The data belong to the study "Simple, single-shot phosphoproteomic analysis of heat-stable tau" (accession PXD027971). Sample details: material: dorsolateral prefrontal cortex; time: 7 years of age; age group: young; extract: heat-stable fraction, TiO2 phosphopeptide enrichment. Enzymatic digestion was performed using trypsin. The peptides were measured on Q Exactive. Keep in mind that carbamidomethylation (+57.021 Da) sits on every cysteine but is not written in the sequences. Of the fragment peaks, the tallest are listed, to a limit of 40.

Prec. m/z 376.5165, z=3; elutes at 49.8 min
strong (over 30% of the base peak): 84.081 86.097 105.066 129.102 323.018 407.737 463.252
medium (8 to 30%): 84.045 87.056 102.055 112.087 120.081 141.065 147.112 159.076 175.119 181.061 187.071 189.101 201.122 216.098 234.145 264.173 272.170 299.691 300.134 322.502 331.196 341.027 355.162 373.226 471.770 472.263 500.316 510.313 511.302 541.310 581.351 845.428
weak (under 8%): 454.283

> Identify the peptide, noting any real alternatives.
SQS(ph)FAVRPR, firm

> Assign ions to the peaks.
407.737 [y7-98^2], 272.170 [y2], 373.226 [y6^2], 175.119 [y1], 299.691 [y5^2], 471.770 [y8-98^2], 84.045 [Imm-Q-17], 264.173 [y4^2], 120.081 [Imm-F], 112.087 [Imm-R-17], 216.098 [b2], 581.351 [y5-17], 510.313 [y4-17]